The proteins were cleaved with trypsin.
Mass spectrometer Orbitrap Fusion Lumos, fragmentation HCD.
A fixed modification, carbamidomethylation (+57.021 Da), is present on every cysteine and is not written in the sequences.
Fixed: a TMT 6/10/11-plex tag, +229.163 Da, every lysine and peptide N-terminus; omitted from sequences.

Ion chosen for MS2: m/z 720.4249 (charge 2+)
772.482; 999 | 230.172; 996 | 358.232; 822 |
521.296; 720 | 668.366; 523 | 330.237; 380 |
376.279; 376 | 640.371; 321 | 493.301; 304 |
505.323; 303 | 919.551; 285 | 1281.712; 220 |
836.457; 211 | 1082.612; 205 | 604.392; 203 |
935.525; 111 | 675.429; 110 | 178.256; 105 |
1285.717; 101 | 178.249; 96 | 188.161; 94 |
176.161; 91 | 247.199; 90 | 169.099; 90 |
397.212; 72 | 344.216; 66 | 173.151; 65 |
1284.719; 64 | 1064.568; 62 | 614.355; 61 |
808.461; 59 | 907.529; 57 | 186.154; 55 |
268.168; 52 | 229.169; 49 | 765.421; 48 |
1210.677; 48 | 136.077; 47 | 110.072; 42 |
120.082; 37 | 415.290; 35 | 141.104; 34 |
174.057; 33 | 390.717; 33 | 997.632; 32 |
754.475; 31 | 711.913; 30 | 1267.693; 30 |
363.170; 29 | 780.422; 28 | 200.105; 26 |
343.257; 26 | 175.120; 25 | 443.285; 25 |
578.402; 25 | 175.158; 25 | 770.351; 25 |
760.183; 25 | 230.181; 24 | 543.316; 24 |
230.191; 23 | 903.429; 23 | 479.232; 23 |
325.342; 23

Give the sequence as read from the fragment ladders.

Precursor m/z = 720.4249, charge = 2+, neutral mass = 1438.835 Da.

Beginning at water plus a proton (19.018), read the y ions from the C-terminus:
y1 376.279: +357.261 = K(+229.16)
y2 505.323: +129.044 = E
y3 604.392: +99.069 = V
y4 675.429: +71.037 = A
y5 772.482: +97.053 = P
y6 919.551: +147.069 = F
y7 1082.612: +163.061 = Y
Step from the final y ion to the whole peptide (MH+): 357.23 = Q with the terminal +229.16

b ladder (N-terminus first), start = proton (1.007):
b1 358.232: +357.225 = Q with the terminal +229.16
b2 521.296: +163.064 = Y
b3 668.366: +147.070 = F
b4 765.421: +97.055 = P
b5 836.457: +71.036 = A
b6 935.525: +99.068 = V
b7 1064.568: +129.043 = E
Last b ion to MH+ minus water: 357.26 = K(+229.16)

The matching sequence is QYFPAVEK, which has a calculated mass of 1438.823 Da.

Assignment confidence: 99%
Annotated peaks: y1 = 376.279, y2 = 505.323, y3 = 604.392, y4 = 675.429, y5 = 772.482, y6 = 919.551, y7 = 1082.612, b1 = 358.232, b2 = 521.296, b3 = 668.366, b4 = 765.421, b5 = 836.457, b6 = 935.525, b7 = 1064.568, y5-H2O = 754.475, a1 = 330.237, a2 = 493.301, a3 = 640.371, a5 = 808.461, a6 = 907.529, p-NH3^2 = 711.913, int(PA-CO) = 141.104, int(PA) = 169.099, int(PAV) = 268.168, int(PAVE) = 397.212, int(YFPA) = 479.232, Imm-F = 120.082, Imm-Y = 136.077, intact tag = 230.172